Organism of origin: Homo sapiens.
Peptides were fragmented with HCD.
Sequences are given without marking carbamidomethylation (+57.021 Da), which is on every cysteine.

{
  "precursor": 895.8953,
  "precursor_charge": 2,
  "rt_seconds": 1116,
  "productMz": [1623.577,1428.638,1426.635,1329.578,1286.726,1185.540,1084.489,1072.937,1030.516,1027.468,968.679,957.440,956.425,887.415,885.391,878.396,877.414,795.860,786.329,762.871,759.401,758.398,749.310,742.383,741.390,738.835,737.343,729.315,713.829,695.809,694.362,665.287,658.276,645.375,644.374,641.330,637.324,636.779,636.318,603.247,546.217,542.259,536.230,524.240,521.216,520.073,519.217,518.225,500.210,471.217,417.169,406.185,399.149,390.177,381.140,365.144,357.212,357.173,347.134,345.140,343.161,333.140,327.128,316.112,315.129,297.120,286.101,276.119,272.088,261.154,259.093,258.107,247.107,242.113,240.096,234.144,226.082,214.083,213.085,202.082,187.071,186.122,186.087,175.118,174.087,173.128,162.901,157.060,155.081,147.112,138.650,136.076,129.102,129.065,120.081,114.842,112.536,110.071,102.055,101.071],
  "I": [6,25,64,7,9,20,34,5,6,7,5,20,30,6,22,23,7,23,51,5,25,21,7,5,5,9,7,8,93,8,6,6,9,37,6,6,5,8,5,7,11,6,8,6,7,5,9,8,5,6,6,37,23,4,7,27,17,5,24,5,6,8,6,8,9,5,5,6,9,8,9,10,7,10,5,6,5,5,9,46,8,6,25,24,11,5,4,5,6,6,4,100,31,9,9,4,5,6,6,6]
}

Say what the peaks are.
175.12: y1 +R, 406.19: y3 +AC, 521.22: y4 +D, 658.28: y5 +H, 729.32: y6 +A, 786.33: y7 +G, 885.39: y8 +V, 956.43: y9 +A, 1027.47: y10 +A, 1084.49: y11 +G, 1185.54: y12 +T, 636.78: y13^2 +S, 1329.58: y14 +G, 1426.64: y15 +P, 713.83: y15^2, 202.08: b2 +NS, 365.14: b3 +Y, 519.22: b5 +PG, 347.13: b3-H2O, 174.09: a2, 101.07: internal GA-CO, 129.07: internal GA, 155.08: internal PG, 187.07: internal DA, 242.11: internal PGS, 343.16: internal PGST, 471.22: internal PGSTGA, 110.07: Imm-H, 136.08: Imm-Y

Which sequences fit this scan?
NSYPGSTGAAVGAHDACR, probability 0.99

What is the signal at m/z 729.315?
That peak, m/z 729.315, is y6: the last 6 residues (AHDACR), charge 1+.

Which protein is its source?
Afadin (AFDN, P55196), residues 1748 to 1765.